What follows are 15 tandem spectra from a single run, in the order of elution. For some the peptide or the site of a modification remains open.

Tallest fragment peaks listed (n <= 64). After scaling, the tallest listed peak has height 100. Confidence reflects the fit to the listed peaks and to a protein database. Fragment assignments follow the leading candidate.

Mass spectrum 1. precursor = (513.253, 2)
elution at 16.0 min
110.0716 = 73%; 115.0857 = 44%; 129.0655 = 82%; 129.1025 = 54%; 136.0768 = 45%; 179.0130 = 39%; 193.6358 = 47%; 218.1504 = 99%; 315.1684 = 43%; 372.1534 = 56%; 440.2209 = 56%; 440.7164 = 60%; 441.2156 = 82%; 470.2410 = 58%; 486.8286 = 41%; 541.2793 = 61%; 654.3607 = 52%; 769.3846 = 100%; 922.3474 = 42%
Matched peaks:
| m/z | ion |
|---|---|
| 218.1504 | y2 +AK |
| 470.2410 | y4 +HD |
| 541.2793 | y5 +A |
| 654.3607 | y6 +L |
| 769.3846 | y7 +D |
| 129.0655 | b2 +GA |
| 372.1534 | b4 +QD |
| 129.1025 | y1-H2O |
| 315.1684 | y3-H2O |
| 440.2209 | y8-H2O^2 |
| 440.7164 | y8-NH3^2 |
| 110.0716 | immonium H |
Putative peptide: GAQDLAHDAK (99%)
Chemical formula: C42H68N14O16; Bond coverage: 6 of 9; Neutral mass: 1024.491 Da

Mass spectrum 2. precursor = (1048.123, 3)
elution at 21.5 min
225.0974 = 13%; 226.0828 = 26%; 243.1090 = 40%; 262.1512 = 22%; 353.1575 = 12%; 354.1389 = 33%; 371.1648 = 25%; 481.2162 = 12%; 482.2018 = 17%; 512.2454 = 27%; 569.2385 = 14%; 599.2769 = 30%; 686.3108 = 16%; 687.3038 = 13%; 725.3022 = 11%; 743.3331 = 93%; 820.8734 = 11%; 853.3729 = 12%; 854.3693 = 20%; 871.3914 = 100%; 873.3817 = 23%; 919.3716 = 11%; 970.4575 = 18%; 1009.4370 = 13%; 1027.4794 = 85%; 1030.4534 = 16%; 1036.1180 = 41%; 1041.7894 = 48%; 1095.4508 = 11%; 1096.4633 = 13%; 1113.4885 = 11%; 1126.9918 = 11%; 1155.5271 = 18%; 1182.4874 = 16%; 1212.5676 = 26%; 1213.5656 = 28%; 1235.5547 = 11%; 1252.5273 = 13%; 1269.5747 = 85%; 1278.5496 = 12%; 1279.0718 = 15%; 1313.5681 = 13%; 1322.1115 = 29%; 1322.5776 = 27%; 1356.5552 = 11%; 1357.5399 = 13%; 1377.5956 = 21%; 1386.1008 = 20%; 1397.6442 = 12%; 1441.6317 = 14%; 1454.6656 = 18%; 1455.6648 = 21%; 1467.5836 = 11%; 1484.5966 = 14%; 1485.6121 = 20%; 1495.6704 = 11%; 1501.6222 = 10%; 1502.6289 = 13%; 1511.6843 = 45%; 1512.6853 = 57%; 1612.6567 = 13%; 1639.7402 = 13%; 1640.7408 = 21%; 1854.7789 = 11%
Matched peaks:
| m/z | ion |
|---|---|
| 262.1512 | y2 +SR |
| 512.2454 | y4 +SY |
| 599.2769 | y5 +S |
| 686.3108 | y6 +S |
| 743.3331 | y7 +G |
| 871.3914 | y8 +Q |
| 970.4575 | y9 +V |
| 1027.4794 | y10 +G |
| 1155.5271 | y11 +Q |
| 1212.5676 | y12 +G |
| 1269.5747 | y13 +G |
| 1397.6442 | y14 +Q |
| 1454.6656 | y15 +G |
| 1511.6843 | y16 +G |
| 1639.7402 | y17 +Q |
| 1126.9918 | y23^2 |
| 1278.5496 | y26^2 +SSQ[Deamidated] |
| 1386.1008 | y28^2 +QS |
| 243.1090 | b2 +QN |
| 371.1648 | b3 +Q |
| 1502.6289 | b14 |
| 853.3729 | y8-H2O |
| 854.3693 | y8-NH3 |
| 1313.5681 | y27-NH3^2 |
| 1377.5956 | y28-NH3^2 |
| 1441.6317 | y29-NH3^2 |
| 225.0974 | b2-H2O |
| 226.0828 | b2-NH3 |
| 353.1575 | b3-H2O |
| 354.1389 | b3-NH3 |
| 481.2162 | b4-H2O |
| 482.2018 | b4-NH3 |
| 569.2385 | b5-NH3 |
| 1095.4508 | b10-H2O |
| 1182.4874 | b11-H2O |
| 1356.5552 | b13-H2O |
| 1357.5399 | b13-NH3 |
| 1484.5966 | b14-H2O |
| 1612.6567 | b15-H2O |
| 1854.7789 | b18-H2O |
| 1041.7894 | p-H2O^3 |
| 1096.4633 | b10-H2O 13C |
| 1213.5656 | y12 13C |
| 1455.6648 | y15 13C |
| 1485.6121 | b14-H2O 13C |
| 1512.6853 | y16 13C |
| 1640.7408 | y17 13C |
Putative peptide: QNQQSSSQ[Deamidated]HSSSSQQGGQGGQGVQGSSSYSR as its M+1 isotope (60%); alternatively QNQQSSSQHSSSSQQGGQGGQGVQGSSSYSR as its M+2 isotope (15%); alternatively QNQQSSSQHSSSSQQ[Deamidated]GGQGGQGVQGSSSYSR as its M+1 isotope (10%); alternatively QNQQSSSQHSSSSQ[Deamidated]QGGQGGQGVQGSSSYSR as its M+1 isotope (5%)
A deamidated peptide is hard to tell from a heavier isotope of the unmodified one.
Neutral mass: 3141.347 Da (M+1 peak)

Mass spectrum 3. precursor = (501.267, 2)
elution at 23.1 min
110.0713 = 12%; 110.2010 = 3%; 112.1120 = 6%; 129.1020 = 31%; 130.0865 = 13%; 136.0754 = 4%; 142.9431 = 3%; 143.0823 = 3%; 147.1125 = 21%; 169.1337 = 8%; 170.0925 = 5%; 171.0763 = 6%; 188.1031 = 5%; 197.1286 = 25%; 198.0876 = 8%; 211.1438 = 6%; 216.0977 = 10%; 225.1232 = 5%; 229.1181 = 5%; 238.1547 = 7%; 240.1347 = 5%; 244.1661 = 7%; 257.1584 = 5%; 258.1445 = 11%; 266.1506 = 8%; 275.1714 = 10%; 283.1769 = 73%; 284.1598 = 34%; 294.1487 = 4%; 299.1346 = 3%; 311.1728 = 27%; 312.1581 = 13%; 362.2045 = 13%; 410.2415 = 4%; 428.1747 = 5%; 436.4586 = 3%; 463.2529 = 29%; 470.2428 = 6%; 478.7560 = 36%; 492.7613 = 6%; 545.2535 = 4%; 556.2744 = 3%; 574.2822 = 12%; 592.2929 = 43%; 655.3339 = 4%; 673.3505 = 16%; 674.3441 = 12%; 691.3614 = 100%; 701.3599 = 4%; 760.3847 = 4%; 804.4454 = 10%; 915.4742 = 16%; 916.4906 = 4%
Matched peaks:
| m/z | ion |
|---|---|
| 147.1125 | y1 +K |
| 275.1714 | y2 +Q |
| 362.2045 | y3 +S |
| 463.2529 | y4 +T |
| 592.2929 | y5 +E |
| 691.3614 | y6 +V |
| 804.4454 | y7 +I |
| 198.0876 | b2 +NT[Dehydrated] |
| 311.1728 | b3 +I |
| 410.2415 | b4 +V |
| 129.1020 | y1-H2O |
| 130.0865 | y1-NH3 |
| 258.1445 | y2-NH3 |
| 574.2822 | y5-H2O |
| 673.3505 | y6-H2O |
| 674.3441 | y6-NH3 |
| 294.1487 | b3-NH3 |
| 170.0925 | a2 |
| 283.1769 | a3 |
| 492.7613 | p-NH3^2 |
| 169.1337 | internal T[Dehydrated]I-CO |
| 188.1031 | internal SQ-CO |
| 197.1286 | internal T[Dehydrated]I |
| 216.0977 | internal SQ |
| 229.1181 | internal VE |
Putative peptide: NT[Dehydrated]IVETSQK (85%)
Chemical formula: C42H72N12O16; Bond coverage: 7 of 8; Neutral mass: 1000.519 Da

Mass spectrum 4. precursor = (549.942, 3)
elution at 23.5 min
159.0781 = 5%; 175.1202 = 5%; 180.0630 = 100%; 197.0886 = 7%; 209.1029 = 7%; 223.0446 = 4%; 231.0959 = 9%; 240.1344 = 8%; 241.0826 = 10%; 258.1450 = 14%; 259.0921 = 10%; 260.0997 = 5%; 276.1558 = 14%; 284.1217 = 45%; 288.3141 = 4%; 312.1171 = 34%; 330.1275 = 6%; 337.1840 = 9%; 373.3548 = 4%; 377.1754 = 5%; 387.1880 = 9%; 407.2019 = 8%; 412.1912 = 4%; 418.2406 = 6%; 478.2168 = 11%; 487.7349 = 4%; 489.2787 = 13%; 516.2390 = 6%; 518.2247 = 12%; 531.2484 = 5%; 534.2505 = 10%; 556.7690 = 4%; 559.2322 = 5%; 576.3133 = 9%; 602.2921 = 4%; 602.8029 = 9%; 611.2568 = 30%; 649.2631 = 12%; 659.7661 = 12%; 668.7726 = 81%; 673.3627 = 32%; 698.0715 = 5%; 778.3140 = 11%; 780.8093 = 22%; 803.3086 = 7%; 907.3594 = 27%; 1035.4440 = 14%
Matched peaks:
| m/z | ion |
|---|---|
| 175.1202 | y1 +R |
| 418.2406 | y4 +GSV |
| 489.2787 | y5 +A |
| 576.3133 | y6 +S |
| 673.3627 | y7 +P |
| 337.1840 | y7^2 |
| 602.2921 | y12^2 |
| 259.0921 | b2 +EE |
| 330.1275 | b3 +A |
| 241.0826 | b2-H2O |
| 312.1171 | b3-H2O |
| 478.2168 | b9-H2O^2 |
| 231.0959 | a2 |
Putative peptide: EEAIHAAHNPSAGSVR as its M+2 isotope (99%)
Chemical formula: C68H108N24O24; Bond coverage: 8 of 15; Neutral mass: 1646.804 Da (M+2 peak)

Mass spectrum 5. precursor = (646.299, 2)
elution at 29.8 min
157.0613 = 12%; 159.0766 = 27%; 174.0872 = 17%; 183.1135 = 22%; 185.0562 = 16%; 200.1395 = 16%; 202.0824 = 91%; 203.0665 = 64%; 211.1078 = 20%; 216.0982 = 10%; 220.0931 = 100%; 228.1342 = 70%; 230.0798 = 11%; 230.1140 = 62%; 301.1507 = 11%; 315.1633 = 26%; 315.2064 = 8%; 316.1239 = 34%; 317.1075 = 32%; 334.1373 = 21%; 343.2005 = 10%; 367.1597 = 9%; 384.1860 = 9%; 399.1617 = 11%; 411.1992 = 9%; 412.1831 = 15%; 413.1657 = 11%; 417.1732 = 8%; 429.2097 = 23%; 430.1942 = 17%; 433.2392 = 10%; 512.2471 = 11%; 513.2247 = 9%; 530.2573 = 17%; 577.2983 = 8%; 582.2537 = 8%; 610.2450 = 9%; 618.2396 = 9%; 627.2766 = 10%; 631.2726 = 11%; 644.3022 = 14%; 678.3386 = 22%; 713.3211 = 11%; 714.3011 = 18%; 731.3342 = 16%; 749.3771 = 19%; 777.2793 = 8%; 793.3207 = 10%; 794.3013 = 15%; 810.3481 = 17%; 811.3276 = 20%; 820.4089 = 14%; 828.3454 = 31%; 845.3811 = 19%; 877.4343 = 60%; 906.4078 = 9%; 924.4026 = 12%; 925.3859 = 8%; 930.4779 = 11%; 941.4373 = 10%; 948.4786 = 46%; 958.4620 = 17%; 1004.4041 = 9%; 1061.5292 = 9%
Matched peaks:
| m/z | ion |
|---|---|
| 220.0931 | y2 +SN |
| 334.1373 | y3 +N |
| 228.1342 | b2 +LN |
| 315.1633 | b3 +S |
| 429.2097 | b4 +N |
| 530.2573 | b5 +T |
| 644.3022 | b6 +N |
| 731.3342 | b7 +S |
| 845.3811 | b8 +N |
| 958.4620 | b9 +L |
| 202.0824 | y2-H2O |
| 203.0665 | y2-NH3 |
| 316.1239 | y3-H2O |
| 317.1075 | y3-NH3 |
| 430.1942 | y4-NH3 |
| 631.2726 | y6-NH3 |
| 211.1078 | b2-NH3 |
| 411.1992 | b4-H2O |
| 412.1831 | b4-NH3 |
| 512.2471 | b5-H2O |
| 627.2766 | b6-NH3 |
| 713.3211 | b7-H2O |
| 714.3011 | b7-NH3 |
| 828.3454 | b8-NH3 |
| 941.4373 | b9-NH3 |
| 200.1395 | a2 |
| 216.0982 | internal NT |
| 417.1732 | internal NSNT |
Putative peptide: LNSNTNSNLNSN (99%)
Chemical formula: C49H82N18O23; Bond coverage: 9 of 11; Neutral mass: 1290.583 Da

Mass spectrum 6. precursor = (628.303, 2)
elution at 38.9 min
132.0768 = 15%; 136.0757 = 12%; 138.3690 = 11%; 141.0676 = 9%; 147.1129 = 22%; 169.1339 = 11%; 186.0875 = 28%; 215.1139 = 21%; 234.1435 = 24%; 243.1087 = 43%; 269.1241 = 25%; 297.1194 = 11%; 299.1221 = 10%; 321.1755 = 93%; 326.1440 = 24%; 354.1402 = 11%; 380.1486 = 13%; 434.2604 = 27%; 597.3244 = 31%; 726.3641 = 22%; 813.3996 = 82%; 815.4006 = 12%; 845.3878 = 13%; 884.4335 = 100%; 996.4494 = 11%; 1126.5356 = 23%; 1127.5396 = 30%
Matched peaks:
| m/z | ion |
|---|---|
| 147.1129 | y1 +K |
| 234.1435 | y2 +S |
| 321.1755 | y3 +S |
| 434.2604 | y4 +I |
| 597.3244 | y5 +Y |
| 726.3641 | y6 +E |
| 813.3996 | y7 +S |
| 884.4335 | y8 +A |
| 1126.5356 | y11 +GGQ |
| 186.0875 | b3 +GAG |
| 243.1087 | b4 +G |
| 354.1402 | b5-NH3 |
| 215.1139 | a4 |
| 136.0757 | immonium Y |
| 1127.5396 | y11 13C |
Putative peptide: GAGGQASEYISSK as its M+1 isotope (99%)
Chemical formula: C52H83N15O21; Bond coverage: 11 of 12; Neutral mass: 1254.591 Da (M+1 peak)

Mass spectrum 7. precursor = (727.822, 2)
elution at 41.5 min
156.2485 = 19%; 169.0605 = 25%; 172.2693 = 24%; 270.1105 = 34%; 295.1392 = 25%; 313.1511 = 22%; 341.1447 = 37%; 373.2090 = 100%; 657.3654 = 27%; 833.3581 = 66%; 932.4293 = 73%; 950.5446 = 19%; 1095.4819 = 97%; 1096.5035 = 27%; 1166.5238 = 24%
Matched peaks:
| m/z | ion |
|---|---|
| 373.2090 | y3 +PEK |
| 833.3581 | y7 |
| 932.4293 | y8 +V |
| 1095.4819 | y9 +Y |
| 1166.5238 | y10 +A |
| 169.0605 | b2-H2O |
| 270.1105 | b3-H2O |
| 341.1447 | b4-H2O |
Putative peptide: EGTAYVDDTEPEK as its M+1 isotope (90%)
Chemical formula: C61H92N14O27; Bond coverage: 5 of 12; Neutral mass: 1453.629 Da (M+1 peak)

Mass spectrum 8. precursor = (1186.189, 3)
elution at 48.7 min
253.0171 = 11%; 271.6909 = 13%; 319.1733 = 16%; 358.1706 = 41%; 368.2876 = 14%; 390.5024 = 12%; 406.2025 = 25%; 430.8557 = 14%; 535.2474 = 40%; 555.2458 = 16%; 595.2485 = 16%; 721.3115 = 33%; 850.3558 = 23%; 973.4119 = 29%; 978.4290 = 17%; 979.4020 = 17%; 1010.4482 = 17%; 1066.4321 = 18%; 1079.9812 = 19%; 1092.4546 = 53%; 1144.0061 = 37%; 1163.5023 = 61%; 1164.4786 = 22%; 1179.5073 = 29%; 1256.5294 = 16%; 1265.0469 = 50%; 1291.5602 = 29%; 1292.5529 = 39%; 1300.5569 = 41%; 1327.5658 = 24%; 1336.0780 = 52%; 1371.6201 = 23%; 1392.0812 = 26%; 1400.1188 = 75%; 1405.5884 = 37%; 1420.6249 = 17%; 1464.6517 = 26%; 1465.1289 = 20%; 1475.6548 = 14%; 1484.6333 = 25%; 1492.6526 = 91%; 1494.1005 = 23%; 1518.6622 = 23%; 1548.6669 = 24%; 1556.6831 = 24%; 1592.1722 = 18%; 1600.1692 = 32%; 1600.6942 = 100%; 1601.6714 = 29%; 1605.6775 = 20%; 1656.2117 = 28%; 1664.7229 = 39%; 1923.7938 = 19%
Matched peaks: nothing assigned
Putative peptide: unknown
Neutral mass: 3555.545 Da

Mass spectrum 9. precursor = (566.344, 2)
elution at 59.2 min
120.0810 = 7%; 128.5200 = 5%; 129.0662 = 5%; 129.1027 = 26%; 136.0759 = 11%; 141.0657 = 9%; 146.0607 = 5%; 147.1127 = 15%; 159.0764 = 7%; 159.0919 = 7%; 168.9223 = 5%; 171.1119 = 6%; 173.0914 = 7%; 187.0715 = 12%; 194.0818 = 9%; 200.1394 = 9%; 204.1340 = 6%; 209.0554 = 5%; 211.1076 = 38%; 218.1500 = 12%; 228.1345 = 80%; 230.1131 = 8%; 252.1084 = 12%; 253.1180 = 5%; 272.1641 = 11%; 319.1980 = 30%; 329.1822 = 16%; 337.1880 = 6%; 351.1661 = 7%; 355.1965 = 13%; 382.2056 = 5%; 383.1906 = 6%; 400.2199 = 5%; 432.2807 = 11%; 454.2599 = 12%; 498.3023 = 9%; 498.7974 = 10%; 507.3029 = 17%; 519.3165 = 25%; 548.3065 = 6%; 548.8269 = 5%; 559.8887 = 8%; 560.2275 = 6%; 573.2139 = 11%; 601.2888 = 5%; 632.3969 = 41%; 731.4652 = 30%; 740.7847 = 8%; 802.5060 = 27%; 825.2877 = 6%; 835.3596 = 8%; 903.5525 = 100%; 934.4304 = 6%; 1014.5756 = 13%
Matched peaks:
| m/z | ion |
|---|---|
| 147.1127 | y1 +K |
| 218.1500 | y2 +A |
| 319.1980 | y3 +T |
| 432.2807 | y4 +I |
| 519.3165 | y5 +S |
| 632.3969 | y6 +L |
| 731.4652 | y7 +V |
| 802.5060 | y8 +A |
| 903.5525 | y9 +T |
| 228.1345 | b2 +VQ |
| 329.1822 | b3 +T |
| 400.2199 | b4 +A |
| 129.1027 | y1-H2O |
| 1014.5756 | y10-NH3 |
| 507.3029 | y10-H2O^2 |
| 211.1076 | b2-NH3 |
| 382.2056 | b4-H2O |
| 383.1906 | b4-NH3 |
| 200.1394 | a2 |
| 171.1119 | internal AV |
| 173.0914 | internal TA |
| 230.1131 | internal QT |
Putative peptide: VQTAVLSITAK as its M+1 isotope (99%)
Chemical formula: C50H91N13O16; Bond coverage: 9 of 10; Neutral mass: 1130.673 Da (M+1 peak)

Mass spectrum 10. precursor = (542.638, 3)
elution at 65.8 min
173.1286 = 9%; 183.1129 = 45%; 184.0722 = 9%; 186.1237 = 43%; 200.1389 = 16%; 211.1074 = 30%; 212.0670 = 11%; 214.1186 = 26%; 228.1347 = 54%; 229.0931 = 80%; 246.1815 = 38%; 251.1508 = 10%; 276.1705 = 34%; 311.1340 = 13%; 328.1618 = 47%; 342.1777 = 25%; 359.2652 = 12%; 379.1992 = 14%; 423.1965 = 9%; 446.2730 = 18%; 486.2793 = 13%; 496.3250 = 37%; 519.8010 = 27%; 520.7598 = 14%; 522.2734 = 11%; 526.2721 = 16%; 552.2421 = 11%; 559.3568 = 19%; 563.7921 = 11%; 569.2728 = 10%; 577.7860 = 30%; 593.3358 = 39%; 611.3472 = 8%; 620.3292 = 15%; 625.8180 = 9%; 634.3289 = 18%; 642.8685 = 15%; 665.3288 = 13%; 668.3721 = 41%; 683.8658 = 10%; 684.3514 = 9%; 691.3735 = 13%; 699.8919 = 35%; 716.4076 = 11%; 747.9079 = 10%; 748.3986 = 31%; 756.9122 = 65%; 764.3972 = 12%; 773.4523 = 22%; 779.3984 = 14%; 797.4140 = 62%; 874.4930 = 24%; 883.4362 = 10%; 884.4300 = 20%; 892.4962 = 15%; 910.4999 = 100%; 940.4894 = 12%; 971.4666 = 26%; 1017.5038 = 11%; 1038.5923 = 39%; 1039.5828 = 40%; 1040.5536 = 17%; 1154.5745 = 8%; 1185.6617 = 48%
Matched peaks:
| m/z | ion |
|---|---|
| 246.1815 | y2 +VK |
| 359.2652 | y3 +L |
| 496.3250 | y4 +H |
| 611.3472 | y5 +D |
| 668.3721 | y6 +G |
| 797.4140 | y7 +E |
| 910.4999 | y8 +L |
| 1038.5923 | y9 +K |
| 519.8010 | y9^2 |
| 1185.6617 | y10 +F |
| 593.3358 | y10^2 |
| 642.8685 | y11^2 +V |
| 699.8919 | y12^2 +N |
| 756.9122 | y13^2 +N |
| 228.1347 | b2 +IN |
| 342.1777 | b3 +N |
| 716.4076 | b6 +VFK |
| 634.3289 | b11^2 |
| 779.3984 | y7-H2O |
| 892.4962 | y8-H2O |
| 691.3735 | y12-NH3^2 |
| 747.9079 | y13-H2O^2 |
| 748.3986 | y13-NH3^2 |
| 211.1074 | b2-NH3 |
| 625.8180 | b11-NH3^2 |
| 200.1389 | a2 |
| 186.1237 | internal NV-CO |
| 214.1186 | internal NV |
| 229.0931 | internal NN |
| 251.1508 | internal HL |
| 276.1705 | internal FK |
| 328.1618 | internal NNV |
| 423.1965 | internal GDHL |
Putative peptide: INNVFKLEGDHLVK (99%)
Chemical formula: C74H120N20O21; Bond coverage: 12 of 13; Neutral mass: 1624.892 Da

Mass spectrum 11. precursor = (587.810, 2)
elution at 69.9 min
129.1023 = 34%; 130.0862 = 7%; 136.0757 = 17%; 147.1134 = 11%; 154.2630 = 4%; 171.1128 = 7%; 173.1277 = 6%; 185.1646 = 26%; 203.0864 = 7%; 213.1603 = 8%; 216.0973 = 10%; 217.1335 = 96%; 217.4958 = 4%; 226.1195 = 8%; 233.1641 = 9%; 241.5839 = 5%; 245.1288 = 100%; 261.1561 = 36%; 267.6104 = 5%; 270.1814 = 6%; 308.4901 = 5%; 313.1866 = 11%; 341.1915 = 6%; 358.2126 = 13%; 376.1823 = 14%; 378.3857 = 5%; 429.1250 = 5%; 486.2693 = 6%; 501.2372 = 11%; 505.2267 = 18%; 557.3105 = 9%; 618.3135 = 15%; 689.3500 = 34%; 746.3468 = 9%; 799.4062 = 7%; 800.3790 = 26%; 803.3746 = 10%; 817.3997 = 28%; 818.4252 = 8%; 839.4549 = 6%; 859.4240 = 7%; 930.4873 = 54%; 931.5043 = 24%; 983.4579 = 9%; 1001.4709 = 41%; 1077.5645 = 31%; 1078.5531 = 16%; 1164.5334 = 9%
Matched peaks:
| m/z | ion |
|---|---|
| 147.1134 | y1 +K |
| 261.1561 | y2 +N |
| 376.1823 | y3 +D |
| 505.2267 | y4 +E |
| 618.3135 | y5 +L |
| 689.3500 | y6 +A |
| 817.3997 | y7 +Q |
| 930.4873 | y8 +I |
| 1077.5645 | y9 +F |
| 245.1288 | b2 +PF |
| 358.2126 | b3 +I |
| 486.2693 | b4 +Q |
| 557.3105 | b5 +A |
| 129.1023 | y1-H2O |
| 130.0862 | y1-NH3 |
| 799.4062 | y7-H2O |
| 800.3790 | y7-NH3 |
| 217.1335 | a2 |
| 313.1866 | internal IQA |
Putative peptide: PFIQALEDNK (99%)
Chemical formula: C53H83N13O17; Bond coverage: 9 of 9; Neutral mass: 1173.605 Da

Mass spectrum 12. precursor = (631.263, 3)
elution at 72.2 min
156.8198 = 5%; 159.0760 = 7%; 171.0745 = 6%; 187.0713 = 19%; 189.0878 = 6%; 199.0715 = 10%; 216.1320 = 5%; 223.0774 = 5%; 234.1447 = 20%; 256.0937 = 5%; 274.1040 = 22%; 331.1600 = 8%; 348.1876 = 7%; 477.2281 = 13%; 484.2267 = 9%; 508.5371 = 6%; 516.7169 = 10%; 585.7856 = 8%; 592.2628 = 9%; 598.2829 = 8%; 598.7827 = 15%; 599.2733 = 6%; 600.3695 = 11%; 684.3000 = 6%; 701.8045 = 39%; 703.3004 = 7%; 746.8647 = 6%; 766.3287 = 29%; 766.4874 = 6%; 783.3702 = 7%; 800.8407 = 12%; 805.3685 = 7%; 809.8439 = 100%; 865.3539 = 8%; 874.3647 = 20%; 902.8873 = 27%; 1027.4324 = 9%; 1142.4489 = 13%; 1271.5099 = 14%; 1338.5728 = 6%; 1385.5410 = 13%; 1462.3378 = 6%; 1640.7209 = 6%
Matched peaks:
| m/z | ion |
|---|---|
| 234.1447 | y2 +SK |
| 348.1876 | y3 +N |
| 477.2281 | y4 +E |
| 592.2628 | y5 +D |
| 585.7856 | y9^2 |
| 701.8045 | y11^2 +CE |
| 766.3287 | y12^2 +E |
| 809.8439 | y13^2 +S |
| 874.3647 | y14^2 +E |
| 902.8873 | y15^2 +G |
| 274.1040 | b3 +SGE |
| 216.1320 | y2-H2O |
| 331.1600 | y3-NH3 |
| 703.3004 | y6-NH3 |
| 800.8407 | y13-H2O^2 |
| 865.3539 | y14-H2O^2 |
| 256.0937 | b3-H2O |
| 159.0760 | internal GE-CO |
| 187.0713 | internal GE |
Putative peptide: SGESECERFFQDENSK (99%)
Chemical formula: C77H114N22O32S; Bond coverage: 10 of 15; Neutral mass: 1890.767 Da

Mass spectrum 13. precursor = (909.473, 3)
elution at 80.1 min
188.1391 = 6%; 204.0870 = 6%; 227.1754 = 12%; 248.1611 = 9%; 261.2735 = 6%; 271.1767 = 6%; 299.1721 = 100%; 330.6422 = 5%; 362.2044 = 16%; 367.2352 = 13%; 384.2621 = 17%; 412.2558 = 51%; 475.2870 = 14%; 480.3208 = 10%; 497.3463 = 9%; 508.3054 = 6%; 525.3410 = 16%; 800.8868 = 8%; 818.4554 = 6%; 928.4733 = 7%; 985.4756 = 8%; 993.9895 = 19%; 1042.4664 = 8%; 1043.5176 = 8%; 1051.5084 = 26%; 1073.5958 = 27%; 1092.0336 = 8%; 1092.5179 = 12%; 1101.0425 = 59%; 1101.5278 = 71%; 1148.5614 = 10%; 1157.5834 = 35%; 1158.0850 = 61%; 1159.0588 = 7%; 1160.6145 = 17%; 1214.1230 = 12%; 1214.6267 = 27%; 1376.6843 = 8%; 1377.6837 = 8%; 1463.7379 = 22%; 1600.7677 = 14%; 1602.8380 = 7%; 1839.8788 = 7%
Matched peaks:
| m/z | ion |
|---|---|
| 248.1611 | y2 +TK |
| 362.2044 | y3 +N |
| 475.2870 | y4 +L |
| 818.4554 | y7 +TEI |
| 1073.5958 | y10 +PGT |
| 1160.6145 | y11 +S |
| 1376.6843 | y13 +SE |
| 1463.7379 | y14 +S |
| 1600.7677 | y15 +H |
| 800.8868 | y15^2 |
| 993.9895 | y19^2 |
| 1051.5084 | y20^2 +D |
| 1101.0425 | y21^2 +V |
| 1157.5834 | y22^2 +I |
| 1214.1230 | y23^2 +L |
| 299.1721 | b3 +LGQ |
| 412.2558 | b4 +L |
| 525.3410 | b5 +I |
| 985.4756 | y19-NH3^2 |
| 1092.0336 | y21-H2O^2 |
| 1092.5179 | y21-NH3^2 |
| 1148.5614 | y22-H2O^2 |
| 508.3054 | b5-NH3 |
| 271.1767 | a3 |
| 384.2621 | a4 |
| 497.3463 | a5 |
| 227.1754 | internal LI |
| 1158.0850 | y22^2 13C |
| 1214.6267 | y23^2 13C |
| 1377.6837 | y13 13C |
Putative peptide: LGQLIVDGTEVHSSESPGTTEILNTK as its M+1 isotope (99%)
Chemical formula: C116H193N31O44; Bond coverage: 14 of 25; Neutral mass: 2725.397 Da (M+1 peak)

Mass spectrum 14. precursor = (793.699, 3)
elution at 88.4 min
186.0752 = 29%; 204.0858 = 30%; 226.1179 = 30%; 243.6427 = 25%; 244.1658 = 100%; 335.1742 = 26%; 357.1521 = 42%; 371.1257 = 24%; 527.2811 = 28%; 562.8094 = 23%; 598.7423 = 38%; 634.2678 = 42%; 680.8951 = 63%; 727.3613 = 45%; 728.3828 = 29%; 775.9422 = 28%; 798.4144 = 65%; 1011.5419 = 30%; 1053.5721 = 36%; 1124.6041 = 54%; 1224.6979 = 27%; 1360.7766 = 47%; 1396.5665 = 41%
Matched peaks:
| m/z | ion |
|---|---|
| 244.1658 | y2 +PK |
| 527.2811 | y5 +APD |
| 727.3613 | y7 +AE |
| 798.4144 | y8 +A |
| 598.7423 | b10^2 |
| 634.2678 | b11^2 +A |
| 1396.5665 | b12 +E |
Putative peptide: KADLDDFDM[Oxidation]EAELAAAEAPDPK as its M+1 isotope (90%)
Chemical formula: C101H156N24O40S; Bond coverage: 7 of 21; Neutral mass: 2378.075 Da (M+1 peak)

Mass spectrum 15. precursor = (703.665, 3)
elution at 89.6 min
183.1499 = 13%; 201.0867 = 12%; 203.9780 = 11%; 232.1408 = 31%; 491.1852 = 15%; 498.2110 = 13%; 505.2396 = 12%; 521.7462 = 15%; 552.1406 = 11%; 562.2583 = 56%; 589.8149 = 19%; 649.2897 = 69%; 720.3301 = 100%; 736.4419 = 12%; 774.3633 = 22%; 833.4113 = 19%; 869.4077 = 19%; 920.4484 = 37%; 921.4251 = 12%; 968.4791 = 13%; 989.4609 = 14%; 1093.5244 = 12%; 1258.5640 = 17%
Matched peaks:
| m/z | ion |
|---|---|
| 232.1408 | y2 +GR |
| 505.2396 | y5 +SAN[Deamidated] |
| 562.2583 | y6 +G |
| 649.2897 | y7 +S |
| 720.3301 | y8 +A |
| 833.4113 | y9 +L |
| 920.4484 | y10 +S |
| 491.1852 | b4 |
| 774.3633 | b7 +LGL |
| 989.4609 | b10 +GGT |
| 1258.5640 | b13-H2O |
| 201.0867 | internal AE |
Putative peptide: LM[Oxidation]DDLGLGGTAESLASGSAN[Deamidated]GR (90%)
Chemical formula: C84H141N25O36S; Bond coverage: 10 of 21; Neutral mass: 2107.973 Da

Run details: Species in the dataset: Ramazzottius varieornatus and Hypsibius exemplaris. Recorded for this sample: material: storage cells; treatment: starved 48 h. Digestion protease: trypsin. Acquired on Orbitrap Exploris 480 with HCD.